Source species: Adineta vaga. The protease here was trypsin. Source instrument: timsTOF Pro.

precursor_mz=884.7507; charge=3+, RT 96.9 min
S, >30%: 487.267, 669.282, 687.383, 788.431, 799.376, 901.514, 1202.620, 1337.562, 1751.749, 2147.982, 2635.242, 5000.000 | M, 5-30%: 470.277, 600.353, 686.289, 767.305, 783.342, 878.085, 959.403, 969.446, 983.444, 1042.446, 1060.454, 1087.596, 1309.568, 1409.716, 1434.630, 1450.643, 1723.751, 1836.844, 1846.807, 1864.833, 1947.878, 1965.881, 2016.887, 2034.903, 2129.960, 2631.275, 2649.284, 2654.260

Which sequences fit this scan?
HSAEFNIC(cam)TNYLDWLTSLPWGK [0.90]

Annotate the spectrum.
487.27,y4
600.35,y5
669.28,b11++
686.29,b6
687.38,y6
783.34,b13++
788.43,y7
799.38,b7
901.51,y8
959.40,b8
983.44,b16++
1042.45,b9-H2O
1060.45,b9
1087.60,y9
1202.62,y10
1309.57,a11
1337.56,b11
1450.64,b12
1723.75,a14
1751.75,b14
1836.84,a15
1846.81,b15-H2O
1864.83,b15
1947.88,b16-H2O
1965.88,b16
2034.90,b17-H2O
2147.98,b18-H2O

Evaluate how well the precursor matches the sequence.
The theoretical m/z is 884.7566, which gives an error of -6.6 ppm.

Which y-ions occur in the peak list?
y4, y5, y6, y7, y8, y9 and y10.

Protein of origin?
Lon protease homolog, mitochondrial (EDS130_LOCUS7451, A0A813WEE9, Adineta ricciae), residues 512 to 533 (shared; other genes: 5).